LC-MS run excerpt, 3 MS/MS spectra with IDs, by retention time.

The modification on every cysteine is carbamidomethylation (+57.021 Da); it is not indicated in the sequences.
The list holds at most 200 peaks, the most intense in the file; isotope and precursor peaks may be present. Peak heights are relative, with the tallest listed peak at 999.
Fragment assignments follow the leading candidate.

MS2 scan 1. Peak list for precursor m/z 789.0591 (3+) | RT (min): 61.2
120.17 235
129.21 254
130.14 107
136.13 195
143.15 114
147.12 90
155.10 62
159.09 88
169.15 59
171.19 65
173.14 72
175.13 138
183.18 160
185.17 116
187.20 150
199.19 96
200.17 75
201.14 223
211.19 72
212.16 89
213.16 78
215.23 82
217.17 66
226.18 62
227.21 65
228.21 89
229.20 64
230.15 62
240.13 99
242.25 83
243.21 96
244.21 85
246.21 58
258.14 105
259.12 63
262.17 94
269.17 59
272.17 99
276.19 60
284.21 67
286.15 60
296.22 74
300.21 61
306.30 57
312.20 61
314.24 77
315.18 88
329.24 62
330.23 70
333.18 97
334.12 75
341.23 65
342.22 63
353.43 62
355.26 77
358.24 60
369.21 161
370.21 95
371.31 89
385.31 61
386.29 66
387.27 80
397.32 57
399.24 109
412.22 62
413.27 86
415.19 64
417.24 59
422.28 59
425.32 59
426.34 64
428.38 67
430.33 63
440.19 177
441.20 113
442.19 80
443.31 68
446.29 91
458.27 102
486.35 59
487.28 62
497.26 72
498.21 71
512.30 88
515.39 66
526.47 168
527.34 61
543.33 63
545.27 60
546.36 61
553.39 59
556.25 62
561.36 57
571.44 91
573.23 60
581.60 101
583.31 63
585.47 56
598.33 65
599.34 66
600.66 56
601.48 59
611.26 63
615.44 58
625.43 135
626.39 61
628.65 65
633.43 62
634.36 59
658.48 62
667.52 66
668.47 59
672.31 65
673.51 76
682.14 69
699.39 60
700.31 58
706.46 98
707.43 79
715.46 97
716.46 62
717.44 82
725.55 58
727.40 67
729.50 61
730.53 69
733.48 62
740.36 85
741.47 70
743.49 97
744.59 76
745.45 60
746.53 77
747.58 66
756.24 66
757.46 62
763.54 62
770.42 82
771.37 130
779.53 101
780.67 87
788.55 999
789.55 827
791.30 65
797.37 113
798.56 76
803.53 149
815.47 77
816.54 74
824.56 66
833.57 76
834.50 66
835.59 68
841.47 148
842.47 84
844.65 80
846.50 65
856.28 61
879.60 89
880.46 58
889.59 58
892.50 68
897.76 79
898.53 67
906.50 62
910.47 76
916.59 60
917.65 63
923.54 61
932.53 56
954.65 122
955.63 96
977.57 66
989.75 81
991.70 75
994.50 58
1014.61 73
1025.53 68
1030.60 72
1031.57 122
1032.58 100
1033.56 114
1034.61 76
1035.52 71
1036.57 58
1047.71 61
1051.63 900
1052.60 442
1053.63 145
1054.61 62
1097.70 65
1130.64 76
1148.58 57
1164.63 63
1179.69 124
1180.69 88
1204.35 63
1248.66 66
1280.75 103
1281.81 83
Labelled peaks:
y1: 175.13
y2: 262.17
y3: 399.24
y4: 512.30
y5: 625.43
y6: 740.36
y7: 841.47
y9: 1051.63
y10: 1179.69
y11: 1280.75
y13^2: 733.48
y15^2: 833.57
b2: 187.20
b3: 258.14
b4: 387.27
b5: 458.27
b8: 771.37
b14^2: 706.46
b3-H2O: 240.13
b4-H2O: 369.21
b5-H2O: 440.19
a2: 159.09
y9^2 or y14-H2O^3: 526.47
y8 or y17^2: 954.65
y5 M+1: 626.39
y7 M+1: 842.47
y10 M+1: 1180.69
y11 M+1: 1281.81
Sequence: EGAEAIEAENATQPLTDLLHSR [secure, 99%]
PTMs: none
Molecular formula: C99H161N29O38
Monoisotopic mass: 2364.1557 Da
Precursor error: -0.1 ppm
Share of listed intensity explained: 20%
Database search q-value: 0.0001

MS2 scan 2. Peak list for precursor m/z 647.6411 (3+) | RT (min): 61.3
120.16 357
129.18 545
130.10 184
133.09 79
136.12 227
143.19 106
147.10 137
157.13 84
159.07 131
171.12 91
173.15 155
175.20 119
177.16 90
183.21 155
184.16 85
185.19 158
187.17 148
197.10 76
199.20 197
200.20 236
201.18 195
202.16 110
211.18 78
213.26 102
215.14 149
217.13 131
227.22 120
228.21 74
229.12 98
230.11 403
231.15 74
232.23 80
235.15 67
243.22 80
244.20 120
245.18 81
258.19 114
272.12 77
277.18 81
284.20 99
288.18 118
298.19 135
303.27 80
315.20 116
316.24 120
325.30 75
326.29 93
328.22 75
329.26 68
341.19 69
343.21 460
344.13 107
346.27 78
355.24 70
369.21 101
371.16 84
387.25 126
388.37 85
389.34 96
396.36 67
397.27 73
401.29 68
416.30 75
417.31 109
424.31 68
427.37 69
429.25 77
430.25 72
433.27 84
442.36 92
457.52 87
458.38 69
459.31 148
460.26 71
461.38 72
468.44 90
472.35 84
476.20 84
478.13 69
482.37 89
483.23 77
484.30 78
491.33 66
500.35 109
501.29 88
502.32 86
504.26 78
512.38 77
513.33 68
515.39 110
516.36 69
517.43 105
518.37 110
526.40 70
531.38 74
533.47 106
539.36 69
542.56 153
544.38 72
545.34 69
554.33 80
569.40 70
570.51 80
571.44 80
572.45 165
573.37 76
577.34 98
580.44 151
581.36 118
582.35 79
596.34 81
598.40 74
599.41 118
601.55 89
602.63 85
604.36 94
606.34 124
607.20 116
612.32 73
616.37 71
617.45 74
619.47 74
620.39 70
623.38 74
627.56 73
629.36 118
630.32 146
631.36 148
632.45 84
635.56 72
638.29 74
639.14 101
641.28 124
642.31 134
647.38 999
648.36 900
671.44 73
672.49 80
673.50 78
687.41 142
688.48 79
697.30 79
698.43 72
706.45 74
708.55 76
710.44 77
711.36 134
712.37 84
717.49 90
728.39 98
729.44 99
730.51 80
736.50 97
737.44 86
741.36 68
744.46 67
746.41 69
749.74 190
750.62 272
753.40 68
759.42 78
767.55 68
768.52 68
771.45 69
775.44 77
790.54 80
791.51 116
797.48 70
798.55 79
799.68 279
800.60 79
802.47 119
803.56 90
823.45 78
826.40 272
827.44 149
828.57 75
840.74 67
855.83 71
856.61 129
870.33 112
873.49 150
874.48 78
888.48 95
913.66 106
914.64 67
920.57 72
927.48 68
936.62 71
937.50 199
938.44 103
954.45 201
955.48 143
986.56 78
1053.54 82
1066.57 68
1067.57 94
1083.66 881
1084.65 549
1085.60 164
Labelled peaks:
y1: 147.10
y3: 303.27
y4: 417.31
y5: 580.44
y6: 711.36
y7: 826.40
y8: 954.45
y9: 1053.54
b2: 171.12
b3: 284.20
b4: 371.16
b5: 500.35
b6: 599.41
b7: 728.39
b8: 888.48
y1-H2O: 129.18
Y immonium: 136.12
y7 M+1: 827.44
y8 M+1: 955.48
Sequence: LGLSEVECVQDMYNGVK [secure, 99%]
PTMs: only the fixed ones
Molecular formula: C82H133N21O29S2
Monoisotopic mass: 1939.9019 Da
Precursor error: -0.2 ppm
Share of listed intensity explained: 12%
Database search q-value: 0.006

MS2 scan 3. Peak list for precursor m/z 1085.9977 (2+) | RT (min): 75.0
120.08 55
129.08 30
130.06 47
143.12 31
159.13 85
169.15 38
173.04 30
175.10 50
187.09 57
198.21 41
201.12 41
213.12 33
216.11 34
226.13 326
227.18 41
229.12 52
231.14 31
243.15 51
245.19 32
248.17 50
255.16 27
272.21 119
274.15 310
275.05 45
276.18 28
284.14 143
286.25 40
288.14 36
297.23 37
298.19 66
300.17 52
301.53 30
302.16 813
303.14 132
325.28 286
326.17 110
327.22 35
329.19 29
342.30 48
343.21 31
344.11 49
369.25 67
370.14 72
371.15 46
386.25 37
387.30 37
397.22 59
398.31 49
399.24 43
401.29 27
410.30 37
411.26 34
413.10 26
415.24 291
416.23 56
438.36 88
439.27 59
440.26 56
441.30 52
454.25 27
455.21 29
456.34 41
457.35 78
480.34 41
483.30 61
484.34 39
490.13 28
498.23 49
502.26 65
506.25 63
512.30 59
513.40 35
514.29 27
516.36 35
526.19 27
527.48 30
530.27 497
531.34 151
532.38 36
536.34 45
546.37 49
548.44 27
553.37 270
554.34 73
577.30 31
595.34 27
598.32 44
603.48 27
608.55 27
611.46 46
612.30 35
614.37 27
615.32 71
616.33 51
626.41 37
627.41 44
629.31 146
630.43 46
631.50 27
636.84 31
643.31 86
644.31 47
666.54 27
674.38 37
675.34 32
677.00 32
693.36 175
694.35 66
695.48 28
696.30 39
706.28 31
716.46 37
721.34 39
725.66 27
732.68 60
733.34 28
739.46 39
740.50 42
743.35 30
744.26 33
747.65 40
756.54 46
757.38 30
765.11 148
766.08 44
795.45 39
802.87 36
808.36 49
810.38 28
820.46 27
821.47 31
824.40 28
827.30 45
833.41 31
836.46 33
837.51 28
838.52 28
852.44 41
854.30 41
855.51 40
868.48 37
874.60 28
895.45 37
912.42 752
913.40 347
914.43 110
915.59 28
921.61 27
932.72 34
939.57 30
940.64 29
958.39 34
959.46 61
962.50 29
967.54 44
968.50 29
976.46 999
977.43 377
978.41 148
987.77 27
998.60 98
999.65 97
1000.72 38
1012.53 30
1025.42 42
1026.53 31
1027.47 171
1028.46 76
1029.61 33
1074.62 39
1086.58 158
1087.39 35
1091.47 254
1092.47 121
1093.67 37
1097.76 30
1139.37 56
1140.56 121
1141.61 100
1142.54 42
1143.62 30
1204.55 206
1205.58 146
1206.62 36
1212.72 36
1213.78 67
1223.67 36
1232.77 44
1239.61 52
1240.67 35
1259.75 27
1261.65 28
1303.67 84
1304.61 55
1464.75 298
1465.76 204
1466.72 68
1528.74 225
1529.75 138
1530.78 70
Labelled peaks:
y1: 175.10
y2: 272.21
y3: 386.25
y5: 693.36
y6: 808.36
y8: 976.46
y9: 1091.47
y10: 1204.55
y11: 1303.67
y13: 1528.74
y13^2: 765.11
b2: 302.16
b3: 415.24
b4: 530.27
b5: 643.31
b6: 740.50
b7: 868.48
b8: 967.54
y2-NH3: 255.16
y3-NH3: 369.25
y8-H2O: 958.39
y8-NH3: 959.46
b2-H2O: 284.14
b3-H2O: 397.22
b4-H2O: 512.30
a2: 274.15
a4: 502.26
a5: 615.32
a8: 939.57
W immonium: 159.13
b3 M+1: 416.23
b4 M+1: 531.34
b5 M+1: 644.31
y5 M+1: 694.35
b8 M+1: 968.50
y8 M+1: 977.43
y9 M+1: 1092.47
y10 M+1: 1205.58
y11 M+1: 1304.61
y13 M+1: 1529.75
Sequence: DWLDIPQVLDPADM(+15.99)CNPR [secure, 99%]
PTMs: oxidation on M14
Molecular formula: C93H143N25O31S2
Monoisotopic mass: 2169.9823 Da
Precursor error: -0.7 ppm
Share of listed intensity explained: 40%
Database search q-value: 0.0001

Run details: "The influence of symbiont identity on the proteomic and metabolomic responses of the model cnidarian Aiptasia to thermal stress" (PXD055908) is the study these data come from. The sample was taken from Exaiptasia diaphana. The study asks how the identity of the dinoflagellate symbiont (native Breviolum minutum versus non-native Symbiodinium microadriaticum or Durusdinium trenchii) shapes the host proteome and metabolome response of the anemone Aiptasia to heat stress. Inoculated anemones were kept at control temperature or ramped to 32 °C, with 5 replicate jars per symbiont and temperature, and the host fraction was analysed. Sample conditions: material: host tissue fraction (symbionts removed). Protease for the digest: trypsin. Which instrument and fragmentation? Orbitrap Fusion Lumos and HCD. Low-resolution MS/MS; allow 0.5 m/z on fragment masses.